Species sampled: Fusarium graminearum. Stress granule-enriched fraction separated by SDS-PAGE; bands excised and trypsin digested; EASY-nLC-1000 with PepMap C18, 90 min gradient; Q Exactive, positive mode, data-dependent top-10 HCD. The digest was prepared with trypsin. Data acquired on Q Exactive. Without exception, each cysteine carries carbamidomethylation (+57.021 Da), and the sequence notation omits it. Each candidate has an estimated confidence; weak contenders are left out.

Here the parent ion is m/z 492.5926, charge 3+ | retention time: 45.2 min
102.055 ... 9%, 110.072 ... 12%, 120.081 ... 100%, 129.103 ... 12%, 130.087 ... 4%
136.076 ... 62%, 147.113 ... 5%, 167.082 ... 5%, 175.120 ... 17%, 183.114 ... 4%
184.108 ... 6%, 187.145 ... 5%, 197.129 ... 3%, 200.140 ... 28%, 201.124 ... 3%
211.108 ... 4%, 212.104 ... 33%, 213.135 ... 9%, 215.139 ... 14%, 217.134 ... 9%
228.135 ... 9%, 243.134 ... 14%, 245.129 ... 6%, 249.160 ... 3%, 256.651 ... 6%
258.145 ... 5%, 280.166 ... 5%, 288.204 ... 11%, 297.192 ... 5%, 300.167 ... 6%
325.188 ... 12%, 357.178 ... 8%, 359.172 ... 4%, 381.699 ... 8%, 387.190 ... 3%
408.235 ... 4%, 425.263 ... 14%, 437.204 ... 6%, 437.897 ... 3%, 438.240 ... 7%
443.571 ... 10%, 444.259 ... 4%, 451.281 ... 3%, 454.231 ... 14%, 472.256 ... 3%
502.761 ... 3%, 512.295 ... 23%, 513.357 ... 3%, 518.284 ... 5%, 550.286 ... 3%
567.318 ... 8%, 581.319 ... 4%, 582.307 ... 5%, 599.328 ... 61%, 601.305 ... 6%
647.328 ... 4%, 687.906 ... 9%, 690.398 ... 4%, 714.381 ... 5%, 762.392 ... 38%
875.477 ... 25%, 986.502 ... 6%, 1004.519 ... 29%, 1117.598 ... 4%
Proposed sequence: FPNIELYSSHIR 99%
Mods: none
Elemental formula: C68H102N18O19
Calculated monoisotopic mass: 1474.7569 Da
Matched intensity: 86%
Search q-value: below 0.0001
Order taken from the database: none
Fragment assignments: imm. F at 120.081, imm. Y at 136.076, y5 at 599.328, y6 at 762.392, int. PN at 212.104, y8 at 1004.519, int. NI-CO at 200.140, y7 at 875.477, y4 at 512.295, y1 at 175.120, int. PNIE at 454.231, int. IE at 243.134, int. IE-CO at 215.139, y3 at 425.263, imm. H at 110.072, int. PNI at 325.188, y2 at 288.204, y11^3 at 443.571, y3^2 at 213.135, int. NI at 228.135, a2 at 217.134, imm. E at 102.055, y6^2 at 381.699, int. NIE at 357.178, int. PNIEL at 567.318, y7^2 at 438.240, y5^2 at 300.167, b2 at 245.129, y4^2 at 256.651, b5 at 601.305, y8-H2O at 986.502, int. PN-CO at 184.108, y5-NH3 at 582.307, b6 at 714.381, y9 at 1117.598, y3-NH3 at 408.235, a4 at 444.259, y5-H2O at 581.319, b3 at 359.172, y8^2 at 502.761, b4 at 472.256